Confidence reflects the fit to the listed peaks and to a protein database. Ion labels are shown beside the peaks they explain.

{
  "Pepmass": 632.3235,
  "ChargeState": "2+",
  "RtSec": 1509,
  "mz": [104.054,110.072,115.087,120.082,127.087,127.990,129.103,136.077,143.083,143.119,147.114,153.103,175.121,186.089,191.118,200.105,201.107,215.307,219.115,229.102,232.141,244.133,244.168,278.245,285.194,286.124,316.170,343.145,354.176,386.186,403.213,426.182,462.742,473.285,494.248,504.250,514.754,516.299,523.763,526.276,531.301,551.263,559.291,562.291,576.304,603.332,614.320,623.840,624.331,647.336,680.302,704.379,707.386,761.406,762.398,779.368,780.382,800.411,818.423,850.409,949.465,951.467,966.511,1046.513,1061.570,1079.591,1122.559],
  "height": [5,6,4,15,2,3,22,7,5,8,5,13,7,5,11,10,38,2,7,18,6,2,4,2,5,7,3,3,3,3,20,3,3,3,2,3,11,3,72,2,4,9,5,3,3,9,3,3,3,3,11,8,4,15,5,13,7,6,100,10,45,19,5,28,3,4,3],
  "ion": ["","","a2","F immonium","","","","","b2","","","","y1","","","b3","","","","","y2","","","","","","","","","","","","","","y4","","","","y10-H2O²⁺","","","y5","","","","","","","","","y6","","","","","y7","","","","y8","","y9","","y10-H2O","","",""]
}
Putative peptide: AAGLTAVEGFDGR (confident)
PTMs: none
Calculated monoisotopic mass: 1262.6255 Da
Precursor error: +5.5 ppm
Bond coverage: 10 of 12
Order not shown by the fragments: F10-D11

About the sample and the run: Recorded for this sample: material: cells; genotype: wild type; treatment: electron donor: ethanol; dose: 20 mM; medium: sulfate basal medium with cobalt and vitamin B12; time: mid-exponential phase. Enzyme used for proteolysis: trypsin. Acquisition details: instrument Orbitrap Exploris 480, fragmentation HCD.